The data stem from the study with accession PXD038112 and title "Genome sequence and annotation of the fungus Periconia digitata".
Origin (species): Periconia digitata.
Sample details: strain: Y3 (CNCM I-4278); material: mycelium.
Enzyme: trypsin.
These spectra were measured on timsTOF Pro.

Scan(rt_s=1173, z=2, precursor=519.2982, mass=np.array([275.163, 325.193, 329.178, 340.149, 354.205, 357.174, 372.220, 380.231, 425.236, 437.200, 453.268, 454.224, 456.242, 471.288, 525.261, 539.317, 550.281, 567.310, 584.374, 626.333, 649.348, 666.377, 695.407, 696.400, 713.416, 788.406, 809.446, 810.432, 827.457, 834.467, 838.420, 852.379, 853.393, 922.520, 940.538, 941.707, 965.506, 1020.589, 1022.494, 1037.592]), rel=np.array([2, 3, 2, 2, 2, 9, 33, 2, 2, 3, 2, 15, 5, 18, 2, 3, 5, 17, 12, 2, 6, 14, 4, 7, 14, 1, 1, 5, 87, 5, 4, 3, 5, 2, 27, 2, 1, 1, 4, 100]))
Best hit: PLNEIVPAGK
Posterior probability: 0.99
Mods: none | Formula: C47H80N12O14 | Theoretical neutral mass: 1036.5917 Da | Bonds covered: 7 of 9 | Organism: Periconia digitata | Stretches of unproven order: P7-A8, G9-K10
Marked peaks: parent = 1037.592 | y8 = 827.457 | y4 = 372.220 | y9 = 940.538 | y5 = 471.288 | b5 = 567.310 | b4 = 454.224 | b6 = 666.377 | y7 = 713.416 | y6 = 584.374 | LNE internal = 357.174 | b6-NH3 = 649.348 | b5-NH3 = 550.281 | NEIV internal = 456.242 | y8-NH3 = 810.432 | b8 = 834.467 | y7-H2O = 695.407 | a5 = 539.317 | b4-NH3 = 437.200 | y9-H2O = 922.520 | y8-H2O = 809.446